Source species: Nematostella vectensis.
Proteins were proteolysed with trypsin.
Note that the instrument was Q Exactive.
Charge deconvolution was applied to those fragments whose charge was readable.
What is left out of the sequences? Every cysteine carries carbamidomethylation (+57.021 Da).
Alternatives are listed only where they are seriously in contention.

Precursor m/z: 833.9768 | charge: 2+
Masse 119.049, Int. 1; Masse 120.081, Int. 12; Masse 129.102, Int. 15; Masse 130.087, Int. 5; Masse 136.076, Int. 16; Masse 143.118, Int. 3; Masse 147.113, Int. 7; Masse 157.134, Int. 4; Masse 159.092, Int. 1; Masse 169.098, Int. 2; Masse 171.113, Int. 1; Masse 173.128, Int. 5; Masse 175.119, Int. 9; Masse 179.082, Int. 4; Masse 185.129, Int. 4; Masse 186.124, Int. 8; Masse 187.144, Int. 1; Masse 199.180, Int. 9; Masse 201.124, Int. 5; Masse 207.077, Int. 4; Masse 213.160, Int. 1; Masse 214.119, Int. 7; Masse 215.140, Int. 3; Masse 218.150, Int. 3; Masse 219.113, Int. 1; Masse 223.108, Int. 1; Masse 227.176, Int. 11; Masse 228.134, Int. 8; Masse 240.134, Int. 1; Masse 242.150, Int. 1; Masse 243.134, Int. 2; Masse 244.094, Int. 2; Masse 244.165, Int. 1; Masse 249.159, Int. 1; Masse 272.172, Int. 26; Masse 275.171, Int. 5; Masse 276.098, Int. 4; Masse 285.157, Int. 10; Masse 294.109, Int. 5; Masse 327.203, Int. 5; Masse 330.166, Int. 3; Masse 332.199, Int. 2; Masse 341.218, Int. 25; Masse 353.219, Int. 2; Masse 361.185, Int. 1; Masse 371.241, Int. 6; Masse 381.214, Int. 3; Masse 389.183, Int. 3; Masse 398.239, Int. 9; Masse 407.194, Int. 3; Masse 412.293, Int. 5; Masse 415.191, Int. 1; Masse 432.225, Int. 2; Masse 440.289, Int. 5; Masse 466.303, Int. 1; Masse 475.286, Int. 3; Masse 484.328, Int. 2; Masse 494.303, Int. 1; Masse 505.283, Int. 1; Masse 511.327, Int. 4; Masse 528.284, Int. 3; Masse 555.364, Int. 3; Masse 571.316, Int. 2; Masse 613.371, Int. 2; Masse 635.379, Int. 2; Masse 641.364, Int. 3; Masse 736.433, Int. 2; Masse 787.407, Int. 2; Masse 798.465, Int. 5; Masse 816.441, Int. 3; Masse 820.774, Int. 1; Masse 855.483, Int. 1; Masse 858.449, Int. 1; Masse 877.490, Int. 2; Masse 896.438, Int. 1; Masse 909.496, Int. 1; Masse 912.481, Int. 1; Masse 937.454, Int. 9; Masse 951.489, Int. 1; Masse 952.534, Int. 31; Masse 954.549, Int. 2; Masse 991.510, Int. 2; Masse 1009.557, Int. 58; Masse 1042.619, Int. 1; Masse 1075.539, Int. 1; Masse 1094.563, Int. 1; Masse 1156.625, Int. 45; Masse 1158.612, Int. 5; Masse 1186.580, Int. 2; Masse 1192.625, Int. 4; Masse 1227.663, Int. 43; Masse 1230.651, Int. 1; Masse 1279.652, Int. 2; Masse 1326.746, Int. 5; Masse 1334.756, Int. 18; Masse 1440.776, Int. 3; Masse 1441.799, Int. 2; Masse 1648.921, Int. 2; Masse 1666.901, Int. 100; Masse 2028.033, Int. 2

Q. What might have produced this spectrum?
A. ILNVAFGPGGWALVPR (prob. 0.99)

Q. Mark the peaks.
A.
120.081	immonium F
143.118	int. VA-CO
157.134	int. AL-CO
159.092	immonium W
171.113	int. VA
175.119	y1
185.129	int. AL
186.124	int. NV-CO
199.180	a2
213.160	int. LV
214.119	int. NV
219.113	int. AF
227.176	b2
228.134	int. LN
272.172	y2
285.157	int. NVA
327.203	int. LNV
341.218	b3
371.241	y3
398.239	int. LNVA
412.293	a4
432.225	int. NVAF
440.289	b4
484.328	y4
494.303	b5-NH3
505.283	y10++
511.327	b5
555.364	y5
641.364	b6-NH3
798.465	y7
855.483	y8
952.534	y9
1009.557	y10
1156.625	y11
1227.663	y12
1440.776	y14